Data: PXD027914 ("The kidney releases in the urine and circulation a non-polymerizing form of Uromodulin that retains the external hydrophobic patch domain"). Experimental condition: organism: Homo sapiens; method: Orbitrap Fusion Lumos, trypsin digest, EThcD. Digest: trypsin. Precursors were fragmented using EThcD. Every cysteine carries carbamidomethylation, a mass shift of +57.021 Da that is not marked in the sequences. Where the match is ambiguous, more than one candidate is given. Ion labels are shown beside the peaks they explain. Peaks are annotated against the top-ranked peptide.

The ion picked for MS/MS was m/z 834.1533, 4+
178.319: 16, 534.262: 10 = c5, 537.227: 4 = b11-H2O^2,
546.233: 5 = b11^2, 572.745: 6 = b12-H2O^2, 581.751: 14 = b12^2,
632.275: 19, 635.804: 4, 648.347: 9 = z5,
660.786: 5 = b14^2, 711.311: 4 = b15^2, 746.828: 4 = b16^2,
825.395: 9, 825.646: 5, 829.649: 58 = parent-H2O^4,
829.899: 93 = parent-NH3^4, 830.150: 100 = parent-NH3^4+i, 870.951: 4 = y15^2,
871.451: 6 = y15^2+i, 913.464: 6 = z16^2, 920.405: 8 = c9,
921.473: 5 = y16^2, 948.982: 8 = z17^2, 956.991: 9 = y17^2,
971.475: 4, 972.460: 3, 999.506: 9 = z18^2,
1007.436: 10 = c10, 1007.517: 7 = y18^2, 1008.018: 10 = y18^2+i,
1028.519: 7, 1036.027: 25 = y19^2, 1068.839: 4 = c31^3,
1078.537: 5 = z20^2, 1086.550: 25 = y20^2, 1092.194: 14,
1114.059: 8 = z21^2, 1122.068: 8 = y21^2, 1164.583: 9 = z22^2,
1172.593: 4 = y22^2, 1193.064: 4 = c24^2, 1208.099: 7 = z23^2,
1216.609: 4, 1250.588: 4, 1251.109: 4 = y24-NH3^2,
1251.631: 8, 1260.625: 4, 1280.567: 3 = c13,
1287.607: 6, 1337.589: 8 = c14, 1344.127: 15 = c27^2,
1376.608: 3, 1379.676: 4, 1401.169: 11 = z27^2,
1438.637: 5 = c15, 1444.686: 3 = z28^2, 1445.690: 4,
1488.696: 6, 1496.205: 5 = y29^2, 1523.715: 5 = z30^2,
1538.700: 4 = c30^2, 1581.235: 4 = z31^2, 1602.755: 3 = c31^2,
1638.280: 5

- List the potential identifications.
  RDASSDPSSSTATGTATYLGAALWTSNEPYKK
ID confidence: 99%
Other candidates: -

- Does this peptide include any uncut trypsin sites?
  Yes, 2: after R1 and K31.

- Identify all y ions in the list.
  y15, y16, y17, y18, y19, y20, y21, y22 and y29.

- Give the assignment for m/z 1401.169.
  The ion at m/z 1401.169 is z27^2, corresponding to the last 27 residues (DPSSSTATGTATYLGAALWTSNEPYKK), charge 2+.